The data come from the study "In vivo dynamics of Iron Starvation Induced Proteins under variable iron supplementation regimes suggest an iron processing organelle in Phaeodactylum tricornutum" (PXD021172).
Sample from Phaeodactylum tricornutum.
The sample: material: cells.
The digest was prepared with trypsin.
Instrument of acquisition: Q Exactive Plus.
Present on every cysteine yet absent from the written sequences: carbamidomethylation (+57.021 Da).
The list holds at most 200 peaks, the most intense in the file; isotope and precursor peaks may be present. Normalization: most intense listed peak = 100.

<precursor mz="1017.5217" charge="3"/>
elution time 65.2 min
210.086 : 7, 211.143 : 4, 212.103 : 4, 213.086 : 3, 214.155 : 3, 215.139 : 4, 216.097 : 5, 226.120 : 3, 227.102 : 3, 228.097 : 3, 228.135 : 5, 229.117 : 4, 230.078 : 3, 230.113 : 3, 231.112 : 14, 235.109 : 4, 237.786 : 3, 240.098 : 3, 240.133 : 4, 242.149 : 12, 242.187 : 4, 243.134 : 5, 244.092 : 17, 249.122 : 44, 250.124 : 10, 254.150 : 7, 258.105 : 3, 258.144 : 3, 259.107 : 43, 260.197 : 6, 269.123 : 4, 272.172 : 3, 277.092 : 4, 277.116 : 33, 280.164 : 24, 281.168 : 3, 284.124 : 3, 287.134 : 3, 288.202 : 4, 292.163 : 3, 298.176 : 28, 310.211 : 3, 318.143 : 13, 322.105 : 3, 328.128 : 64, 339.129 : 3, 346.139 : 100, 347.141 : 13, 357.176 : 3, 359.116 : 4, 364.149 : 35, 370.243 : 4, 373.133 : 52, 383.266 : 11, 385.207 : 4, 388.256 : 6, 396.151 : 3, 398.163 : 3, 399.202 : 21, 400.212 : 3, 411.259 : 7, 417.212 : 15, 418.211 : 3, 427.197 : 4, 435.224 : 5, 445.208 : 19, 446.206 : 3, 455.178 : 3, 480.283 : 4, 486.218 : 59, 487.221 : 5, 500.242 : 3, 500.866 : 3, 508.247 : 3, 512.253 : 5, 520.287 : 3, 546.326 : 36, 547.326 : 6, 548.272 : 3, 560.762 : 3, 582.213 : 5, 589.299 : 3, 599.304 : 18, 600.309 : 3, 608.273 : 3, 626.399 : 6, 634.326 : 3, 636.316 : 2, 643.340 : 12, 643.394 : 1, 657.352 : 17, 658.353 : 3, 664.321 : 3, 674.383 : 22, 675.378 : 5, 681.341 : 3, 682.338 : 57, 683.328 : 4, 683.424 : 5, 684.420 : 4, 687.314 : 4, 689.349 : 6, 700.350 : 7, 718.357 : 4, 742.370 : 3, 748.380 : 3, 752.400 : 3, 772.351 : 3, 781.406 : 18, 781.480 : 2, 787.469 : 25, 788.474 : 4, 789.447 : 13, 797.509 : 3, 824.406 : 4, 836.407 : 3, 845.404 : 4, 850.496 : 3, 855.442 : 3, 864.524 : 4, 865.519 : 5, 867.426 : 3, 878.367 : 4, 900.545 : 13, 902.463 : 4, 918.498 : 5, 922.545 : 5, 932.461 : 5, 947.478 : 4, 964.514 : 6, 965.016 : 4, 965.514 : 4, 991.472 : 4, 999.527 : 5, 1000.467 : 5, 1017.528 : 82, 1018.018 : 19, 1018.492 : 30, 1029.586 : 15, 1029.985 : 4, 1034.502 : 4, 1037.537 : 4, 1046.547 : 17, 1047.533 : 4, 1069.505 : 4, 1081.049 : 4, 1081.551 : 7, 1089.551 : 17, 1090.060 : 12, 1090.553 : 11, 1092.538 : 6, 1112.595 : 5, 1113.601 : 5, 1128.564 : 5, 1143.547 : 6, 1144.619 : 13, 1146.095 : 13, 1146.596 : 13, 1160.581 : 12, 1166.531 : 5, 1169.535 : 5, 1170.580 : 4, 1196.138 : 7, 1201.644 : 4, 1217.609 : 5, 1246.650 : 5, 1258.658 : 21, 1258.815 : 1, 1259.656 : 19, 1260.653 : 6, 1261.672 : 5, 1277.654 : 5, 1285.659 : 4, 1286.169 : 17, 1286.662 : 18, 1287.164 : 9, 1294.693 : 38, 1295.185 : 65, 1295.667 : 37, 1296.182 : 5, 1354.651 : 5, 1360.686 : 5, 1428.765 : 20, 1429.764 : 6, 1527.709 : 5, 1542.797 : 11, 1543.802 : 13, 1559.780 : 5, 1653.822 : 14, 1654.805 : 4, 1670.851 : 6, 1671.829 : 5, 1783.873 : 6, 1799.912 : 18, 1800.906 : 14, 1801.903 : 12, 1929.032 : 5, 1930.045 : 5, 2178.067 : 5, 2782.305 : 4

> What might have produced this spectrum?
{"EFSVPTVISYKEQNGLNDELLQGTQLK": "90%"}

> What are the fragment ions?
260.197 y2+, 388.256 y3+, 546.326 y5+, 674.383 y6+, 787.469 y7+, 900.545 y8+, 1029.586 y9+, 1144.619 y10+, 1258.658 y11+, 1428.765 y13+, 1542.797 y14+, 1670.851 y15+, 1799.912 y16+, 964.514 y17++, 2178.067 y19+, 1089.551 y19++, 1146.095 y20++, 1294.693 y23++, 277.116 b2+, 364.149 b3+, 242.187 y2-H2O+, 370.243 y3-H2O+, 657.352 y6-NH3+, 1653.822 y15-NH3+, 1037.537 y18-NH3++, 1081.049 y19-NH3++, 1285.659 y23-H2O++, 1286.169 y23-NH3++, 259.107 b2-H2O+, 346.139 b3-H2O+, 445.208 b4-H2O+, 742.370 b7-H2O+, 855.442 b8-H2O+, 682.338 b12-NH3++, 249.122 a2+, 1017.528 precursor+++, 212.103 internal-TQ-H2O, 214.155 internal-LQ-CO, 215.139 internal-EL-CO, 228.135 internal-LN, 230.078 internal-ND, 230.113 internal-TQ, 235.109 internal-FS, 240.098 internal-EQ-H2O, 240.133 internal-KE-H2O, 242.149 internal-LQ, 243.134 internal-EL, 258.105 internal-EQ, 258.144 internal-KE, 269.123 internal-QGT-H2O, 280.164 internal-VPT-H2O, 287.134 internal-QGT, 292.163 internal-YK, 298.176 internal-VPT, 359.116 internal-NDE, 385.207 internal-SVPT, 411.259 internal-PTVI, 500.242 internal-KEQN, 250.124 a2+ isotope, 281.168 internal-VPT-H2O isotope, 347.141 b3-H2O+ isotope, 547.326 y5+ isotope, 658.353 y6-NH3+ isotope, 788.474 y7+ isotope, 965.016 y17++ isotope, 965.514 y17++ 2nd isotope, 1081.551 y19-NH3++ isotope, 1090.060 y19++ isotope, 1090.553 y19++ 2nd isotope, 1146.596 y20++ isotope, 1259.656 y11+ isotope, 1260.653 y11+ 2nd isotope, 1286.662 y23-NH3++ isotope, 1287.164 y23-NH3++ 2nd isotope, 1295.185 y23++ isotope, 1429.764 y13+ isotope, 1543.802 y14+ isotope, 1800.906 y16+ isotope, 1801.903 y16+ 2nd isotope

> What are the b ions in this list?
b2 and b3.

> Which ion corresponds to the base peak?
m/z 346.139: b3-H2O+, the first 3 residues (EFS), charge 1+ after loss of water.

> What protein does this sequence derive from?
Succinate-semialdehyde dehydrogenase, mitochondrial (PTTT1_LOCUS54168, A0A8J9SK76), residues 542 to 568.

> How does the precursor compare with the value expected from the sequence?
theoretical_mz=1017.5275; error=-5.7 ppm.